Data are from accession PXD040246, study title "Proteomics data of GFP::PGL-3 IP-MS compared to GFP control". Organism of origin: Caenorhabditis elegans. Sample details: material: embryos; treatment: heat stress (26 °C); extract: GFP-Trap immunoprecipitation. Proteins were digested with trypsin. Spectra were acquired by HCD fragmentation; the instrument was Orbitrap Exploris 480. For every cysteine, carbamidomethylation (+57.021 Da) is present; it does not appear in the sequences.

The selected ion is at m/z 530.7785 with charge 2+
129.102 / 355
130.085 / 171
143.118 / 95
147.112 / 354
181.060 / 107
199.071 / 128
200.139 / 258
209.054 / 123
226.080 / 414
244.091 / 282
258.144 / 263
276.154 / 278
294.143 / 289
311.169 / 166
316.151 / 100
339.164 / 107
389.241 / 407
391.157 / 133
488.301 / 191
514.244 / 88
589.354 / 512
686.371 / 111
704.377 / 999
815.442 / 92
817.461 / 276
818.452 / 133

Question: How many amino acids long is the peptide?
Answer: It has 9 residues.

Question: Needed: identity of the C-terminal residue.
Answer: Lysine (K).

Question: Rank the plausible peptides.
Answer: ENIDTVLEK (99%)

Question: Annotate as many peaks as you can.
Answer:
147.112 y1 +K
276.154 y2 +E
389.241 y3 +L
488.301 y4 +V
589.354 y5 +T
704.377 y6 +D
817.461 y7 +I
244.091 b2 +EN
129.102 y1-H2O
130.085 y1-NH3
258.144 y2-H2O
686.371 y6-H2O
226.080 b2-H2O
339.164 b3-H2O

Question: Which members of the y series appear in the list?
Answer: y1, y2, y3, y4, y5, y6 and y7.

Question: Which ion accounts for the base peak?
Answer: Identity of m/z 704.377: y6 - the last 6 residues (DTVLEK), charge 1+.

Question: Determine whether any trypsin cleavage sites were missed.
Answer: There are none.